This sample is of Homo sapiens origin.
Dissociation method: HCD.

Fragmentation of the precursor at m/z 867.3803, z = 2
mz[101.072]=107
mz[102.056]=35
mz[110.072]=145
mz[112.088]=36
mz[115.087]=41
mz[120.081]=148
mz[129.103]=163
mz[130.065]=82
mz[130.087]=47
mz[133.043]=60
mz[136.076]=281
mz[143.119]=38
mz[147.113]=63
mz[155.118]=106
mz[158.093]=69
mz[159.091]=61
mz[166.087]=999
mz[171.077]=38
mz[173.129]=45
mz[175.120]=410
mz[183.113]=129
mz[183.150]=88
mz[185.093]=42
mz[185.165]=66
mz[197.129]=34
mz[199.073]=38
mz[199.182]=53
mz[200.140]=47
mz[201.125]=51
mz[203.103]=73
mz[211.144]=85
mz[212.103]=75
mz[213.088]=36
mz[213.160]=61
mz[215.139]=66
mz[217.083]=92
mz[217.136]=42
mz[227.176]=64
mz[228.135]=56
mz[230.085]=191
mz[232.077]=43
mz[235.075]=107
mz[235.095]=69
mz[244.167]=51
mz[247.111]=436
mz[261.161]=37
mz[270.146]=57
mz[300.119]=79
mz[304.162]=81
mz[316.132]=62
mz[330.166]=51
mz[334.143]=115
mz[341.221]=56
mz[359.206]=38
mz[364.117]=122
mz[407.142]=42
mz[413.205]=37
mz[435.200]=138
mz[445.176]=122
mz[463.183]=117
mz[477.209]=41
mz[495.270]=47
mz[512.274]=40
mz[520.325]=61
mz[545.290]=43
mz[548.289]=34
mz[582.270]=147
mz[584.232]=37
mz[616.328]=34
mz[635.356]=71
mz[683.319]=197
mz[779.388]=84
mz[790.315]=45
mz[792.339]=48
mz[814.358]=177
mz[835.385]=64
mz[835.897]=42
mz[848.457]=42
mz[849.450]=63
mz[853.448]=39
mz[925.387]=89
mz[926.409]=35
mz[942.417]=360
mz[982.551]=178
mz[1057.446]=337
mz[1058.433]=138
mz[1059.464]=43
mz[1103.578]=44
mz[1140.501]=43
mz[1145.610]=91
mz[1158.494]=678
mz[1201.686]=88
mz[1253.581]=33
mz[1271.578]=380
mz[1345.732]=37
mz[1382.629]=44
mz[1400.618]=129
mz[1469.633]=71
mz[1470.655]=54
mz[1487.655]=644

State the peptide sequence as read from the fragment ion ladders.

The precursor m/z of 867.3803 at charge 2+ translates to a neutral mass of 1732.746 Da.

y ions: C-terminus first, starting mass water plus a proton (19.018):
y1 175.120: +156.102 = R
y2 304.162: +129.042 = E
y3 435.200: +131.038 = M
y4 582.270: +147.070 = F
y5 683.319: +101.049 = T
y6 814.358: +131.039 = M
y7 942.417: +128.059 = Q
y8 1057.446: +115.029 = D
y9 1158.494: +101.048 = T
y10 1271.578: +113.084 = L/I
y11 1400.618: +129.040 = E
y12 1487.655: +87.037 = S
From the last y ion to the whole peptide (MH+): 246.10 = perhaps M(+15.99) + V (order unknown)

b ladder, read from the N-terminal end, beginning with a proton (1.007):
b2 247.111: +246.104 = perhaps M(+15.99) + V (order unknown)
b3 334.143: +87.032 = S
b4 463.183: +129.040 = E
b ion 792.339: +329.156 = residues left unassigned

Partial sequence: (246.104 Da)SELTDQMTFMER. L = Leu or Ile.

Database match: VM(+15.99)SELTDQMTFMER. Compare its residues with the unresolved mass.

246.104 Da is VM(+15.99), whose residues add up to 246.104.
The peptide's calculated mass is 1732.747 Da.

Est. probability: 99%
Peak annotations:
101.072 → immonium Q
102.056 → immonium E
112.088 → immonium R-NH3
120.081 → immonium F
158.093 → y(1)-NH3
175.120 → y(1)
183.113 → b(2)-CH4SO
197.129 → LT-H2O internal
199.073 → SE-H2O internal
215.139 → LT internal
217.083 → SE internal
235.075 → M(+15.99)S internal
247.111 → b(2)
270.146 → b(3)-CH4SO
304.162 → y(2)
316.132 → b(3)-H2O
330.166 → SEL internal
334.143 → b(3)
364.117 → M(+15.99)SE internal
435.200 → y(3)
445.176 → b(4)-H2O
463.183 → b(4)
512.274 → b(5)-CH4SO
582.270 → y(4)
683.319 → y(5)
792.339 → b(7)
814.358 → y(6)
835.385 → prec-CH4SO++
925.387 → y(7)-NH3
942.417 → y(7)
1057.446 → y(8)
1158.494 → y(9)
1271.578 → y(10)
1400.618 → y(11)
1469.633 → y(12)-H2O
1487.655 → y(12)